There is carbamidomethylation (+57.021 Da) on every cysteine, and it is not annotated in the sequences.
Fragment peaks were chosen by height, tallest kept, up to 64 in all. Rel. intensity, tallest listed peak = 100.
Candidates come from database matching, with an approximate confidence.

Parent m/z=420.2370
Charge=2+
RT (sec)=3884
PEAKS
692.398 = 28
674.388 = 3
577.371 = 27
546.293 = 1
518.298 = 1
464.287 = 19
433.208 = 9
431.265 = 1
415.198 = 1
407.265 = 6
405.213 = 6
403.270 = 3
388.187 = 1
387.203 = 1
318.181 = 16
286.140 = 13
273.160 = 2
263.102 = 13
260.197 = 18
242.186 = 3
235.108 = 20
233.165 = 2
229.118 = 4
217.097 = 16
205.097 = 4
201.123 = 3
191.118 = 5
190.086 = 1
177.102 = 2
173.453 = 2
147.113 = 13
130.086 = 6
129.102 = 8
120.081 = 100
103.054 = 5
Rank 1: FDLGFLK (confidence 99%)
PTMs: none
Theoretical neutral mass: 838.4589 Da
Cleavages seen: 6 of 6
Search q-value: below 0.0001
Residues whose order the peaks leave open: none
Annotated peaks:
y1 +K	147.113
y2 +L	260.197
y3 +F	407.265
y4 +G	464.287
y5 +L	577.371
y6 +D	692.398
b2 +FD	263.102
b4 +LG	433.208
y1-H2O	129.102
y1-NH3	130.086
y2-H2O	242.186
y6-H2O	674.388
b4-H2O	415.198
a2	235.108
a4	405.213
internal GF-CO	177.102
internal DL-CO	201.123
internal GF	205.097
internal DL	229.118
internal DLG	286.140
internal LGF	318.181
internal LGFL	431.265
imm(F)	120.081

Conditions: The study covers Sulfurospirillum multivorans and Sulfurospirillum cavolei NBRC 109482. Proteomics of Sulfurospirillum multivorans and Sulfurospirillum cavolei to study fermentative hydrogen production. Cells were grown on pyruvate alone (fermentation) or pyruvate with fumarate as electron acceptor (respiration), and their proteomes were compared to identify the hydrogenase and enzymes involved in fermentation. Sample conditions: material: cells; extract: crude extract, short SDS gel cleanup. The peptides come from proteins digested with trypsin. Fragment spectra were generated by HCD and measured on Orbitrap Fusion.